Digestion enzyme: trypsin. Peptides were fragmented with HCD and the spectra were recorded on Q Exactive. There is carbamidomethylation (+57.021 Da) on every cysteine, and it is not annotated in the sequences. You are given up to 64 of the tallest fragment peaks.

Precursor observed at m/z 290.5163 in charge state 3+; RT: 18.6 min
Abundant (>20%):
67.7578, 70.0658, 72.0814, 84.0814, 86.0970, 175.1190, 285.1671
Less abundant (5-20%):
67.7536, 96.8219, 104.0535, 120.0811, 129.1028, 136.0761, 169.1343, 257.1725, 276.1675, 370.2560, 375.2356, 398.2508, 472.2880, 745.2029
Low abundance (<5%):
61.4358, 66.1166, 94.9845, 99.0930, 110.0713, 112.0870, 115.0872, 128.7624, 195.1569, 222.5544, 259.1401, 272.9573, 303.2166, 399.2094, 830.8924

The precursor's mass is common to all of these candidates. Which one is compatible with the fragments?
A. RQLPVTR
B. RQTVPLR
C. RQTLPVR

A, namely RQLPVTR. Matched fragment ions of the b and y series: 6 for A, 2 for B and 2 for C.

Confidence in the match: high
Peak identities:
70.0658,P immonium
72.0814,V immonium
86.0970,L/I immonium
112.0870,R-NH3 immonium
175.1190,y(1)+
257.1725,a(2)+
259.1401,y(2)-NH3+
276.1675,y(2)+
285.1671,b(2)+
370.2560,a(3)+
375.2356,y(3)+
398.2508,b(3)+
472.2880,y(4)+